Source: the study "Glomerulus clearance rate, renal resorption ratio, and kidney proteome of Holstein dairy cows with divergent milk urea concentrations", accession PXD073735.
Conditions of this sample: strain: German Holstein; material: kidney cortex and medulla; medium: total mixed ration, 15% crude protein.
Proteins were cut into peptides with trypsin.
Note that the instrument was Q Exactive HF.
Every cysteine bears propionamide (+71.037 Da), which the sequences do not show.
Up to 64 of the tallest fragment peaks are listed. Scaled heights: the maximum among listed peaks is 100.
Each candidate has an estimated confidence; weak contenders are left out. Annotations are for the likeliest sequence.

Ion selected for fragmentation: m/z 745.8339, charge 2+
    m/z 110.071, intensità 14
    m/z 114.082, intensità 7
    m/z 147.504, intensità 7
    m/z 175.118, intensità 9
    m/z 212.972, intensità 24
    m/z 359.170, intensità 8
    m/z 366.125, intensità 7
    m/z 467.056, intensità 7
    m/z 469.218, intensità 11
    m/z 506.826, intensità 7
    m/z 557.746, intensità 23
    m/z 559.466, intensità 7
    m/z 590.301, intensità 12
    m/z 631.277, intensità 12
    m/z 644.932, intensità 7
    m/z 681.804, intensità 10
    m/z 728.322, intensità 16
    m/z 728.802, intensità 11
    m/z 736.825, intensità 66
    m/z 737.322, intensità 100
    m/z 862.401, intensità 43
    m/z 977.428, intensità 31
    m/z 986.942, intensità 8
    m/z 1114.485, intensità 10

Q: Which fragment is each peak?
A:
- 737.322: p-NH3 2+
- 736.825: p-H2O 2+
- 862.401: y8
- 977.428: y9
- 557.746: y10 2+
- 110.071: immonium H
- 631.277: y11 2+
- 1114.485: y10
- 681.804: y12 2+
- 175.118: y1
- 359.170: b3-H2O

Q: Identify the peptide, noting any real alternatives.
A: QTFHDGSQGQTER - secure

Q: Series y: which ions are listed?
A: y1, y8, y9, y10, y11 and y12.

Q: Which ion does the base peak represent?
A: The peak at m/z 737.322 belongs to p-NH3 2+, i.e. the whole peptide after loss of ammonia.

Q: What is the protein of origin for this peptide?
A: Sialate O-acetylesterase (SIAE, F1N0F2), residues 441 to 453.

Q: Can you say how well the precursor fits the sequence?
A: m/z (calc) = 745.8346; error = -0.9 ppm.